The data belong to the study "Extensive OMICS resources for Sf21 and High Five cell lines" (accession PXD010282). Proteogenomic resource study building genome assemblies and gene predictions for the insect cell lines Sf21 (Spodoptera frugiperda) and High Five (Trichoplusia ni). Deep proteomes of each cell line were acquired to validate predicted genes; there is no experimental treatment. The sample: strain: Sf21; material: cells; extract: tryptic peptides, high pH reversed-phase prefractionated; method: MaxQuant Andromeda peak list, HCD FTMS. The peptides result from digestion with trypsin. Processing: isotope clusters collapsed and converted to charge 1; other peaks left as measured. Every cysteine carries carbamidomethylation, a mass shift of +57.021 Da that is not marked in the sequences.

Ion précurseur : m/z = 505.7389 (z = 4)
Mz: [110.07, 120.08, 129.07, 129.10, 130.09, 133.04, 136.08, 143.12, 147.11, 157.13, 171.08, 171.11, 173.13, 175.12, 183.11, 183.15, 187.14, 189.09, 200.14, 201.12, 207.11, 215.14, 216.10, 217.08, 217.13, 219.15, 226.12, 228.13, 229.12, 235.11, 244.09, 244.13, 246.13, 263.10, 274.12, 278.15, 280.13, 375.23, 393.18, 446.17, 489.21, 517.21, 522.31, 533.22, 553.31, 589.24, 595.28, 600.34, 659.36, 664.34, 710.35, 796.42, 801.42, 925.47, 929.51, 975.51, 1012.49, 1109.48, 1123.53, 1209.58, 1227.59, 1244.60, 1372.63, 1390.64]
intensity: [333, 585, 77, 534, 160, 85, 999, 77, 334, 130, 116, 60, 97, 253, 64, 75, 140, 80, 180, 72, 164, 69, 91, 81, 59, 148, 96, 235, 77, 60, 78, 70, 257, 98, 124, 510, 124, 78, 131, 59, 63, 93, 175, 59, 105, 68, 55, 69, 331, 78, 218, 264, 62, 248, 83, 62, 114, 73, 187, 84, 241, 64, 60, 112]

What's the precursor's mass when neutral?
It comes to 2018.926 Da, via (m/z − 1.00728) × 4.

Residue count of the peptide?
It contains 17 residues.

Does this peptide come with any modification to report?
No, none to report.

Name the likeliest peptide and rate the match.
CIGDALYSQSEHHFISR
Assignment confidence: 99%

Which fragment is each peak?
175.12 -> y1 +R, 375.23 -> y3 +IS, 522.31 -> y4 +F, 659.36 -> y5 +H, 796.42 -> y6 +H, 925.47 -> y7 +E, 1012.49 -> y8 +S, 1227.59 -> y10 +SQ, 1390.64 -> y11 +Y, 274.12 -> b2 +CI, 446.17 -> b4 +GD, 517.21 -> b5 +A, 1123.53 -> y9-NH3, 1209.58 -> y10-H2O, 1372.63 -> y11-H2O, 133.04 -> a1, 246.13 -> a2, 489.21 -> a5, 143.12 -> IG-CO internal, 171.11 -> IG internal, 173.13 -> IS-CO internal, 183.11 -> IS-H2O internal, 189.09 -> SE-CO internal, 201.12 -> IS internal, 216.10 -> SQ internal, 217.08 -> SE internal, 244.09 -> GDA internal, 110.07 -> imm. H, 120.08 -> imm. F, 136.08 -> imm. Y

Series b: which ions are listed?
b2, b4 and b5.

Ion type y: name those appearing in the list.
y1, y3, y4, y5, y6, y7, y8, y10 and y11.

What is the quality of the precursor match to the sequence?
Error -0.2 ppm vs. calculated m/z 505.7390.